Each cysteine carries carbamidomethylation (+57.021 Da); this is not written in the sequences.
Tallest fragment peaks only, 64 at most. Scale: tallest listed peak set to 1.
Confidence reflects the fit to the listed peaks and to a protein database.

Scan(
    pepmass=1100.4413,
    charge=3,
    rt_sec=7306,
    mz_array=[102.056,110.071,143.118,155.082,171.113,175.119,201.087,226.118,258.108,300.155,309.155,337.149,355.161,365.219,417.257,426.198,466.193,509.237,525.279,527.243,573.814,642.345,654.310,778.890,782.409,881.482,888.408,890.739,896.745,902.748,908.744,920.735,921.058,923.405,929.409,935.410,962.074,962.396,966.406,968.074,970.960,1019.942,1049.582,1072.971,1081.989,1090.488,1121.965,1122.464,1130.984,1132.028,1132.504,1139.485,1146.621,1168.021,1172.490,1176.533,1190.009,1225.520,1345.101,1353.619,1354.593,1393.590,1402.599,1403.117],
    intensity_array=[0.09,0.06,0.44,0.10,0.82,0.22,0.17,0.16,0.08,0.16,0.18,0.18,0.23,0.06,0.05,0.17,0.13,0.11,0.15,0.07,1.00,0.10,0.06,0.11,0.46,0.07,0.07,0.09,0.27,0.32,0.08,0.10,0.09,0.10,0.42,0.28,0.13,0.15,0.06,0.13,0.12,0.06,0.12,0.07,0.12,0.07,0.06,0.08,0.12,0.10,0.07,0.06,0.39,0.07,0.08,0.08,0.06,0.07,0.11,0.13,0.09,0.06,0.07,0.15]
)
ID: VAEPGAEAT[Phospho]S[Phospho]STGEES[Phospho]GSEHPPAVPMHNKR
Posterior probability: 20%
Lower-ranked matches: VAEPGAEATS[Phospho]S[Phospho]TGEES[Phospho]GSEHPPAVPMHNKR, probability 20%; VAEPGAEATS[Phospho]ST[Phospho]GEES[Phospho]GSEHPPAVPMHNKR, probability 10%; VAEPGAEAT[Phospho]SS[Phospho]TGEES[Phospho]GSEHPPAVPMHNKR, probability 10%
The doubt is over which residue is modified.
Neutral mass: 3298.302 Da
Interpreted peaks under the best match:
102.056 E immonium
110.071 H immonium
143.118 a2
155.082 internal PG
171.113 b2
175.119 y1
201.087 internal AE
226.118 internal PGA
258.108 internal GAE
300.155 b3
355.161 internal AEPG
365.219 internal PPAV
417.257 y3
426.198 internal PGAEA
573.814 y10(2+)
642.345 y11(2+)
654.310 b7
778.890 y14(2+)
782.409 y6
881.482 y7
970.960 y18-H3PO4(2+)
1019.942 y18(2+)
1146.621 y10

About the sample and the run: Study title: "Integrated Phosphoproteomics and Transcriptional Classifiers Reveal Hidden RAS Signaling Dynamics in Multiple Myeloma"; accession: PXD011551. Organism of origin: Homo sapiens. Sample conditions: health: multiple myeloma; strain: AMO-1; extract: phosphopeptide enrichment (Fe3+-IMAC). The protein sample was treated with trypsin for digestion. Instrument and fragmentation method: Q Exactive Plus, HCD.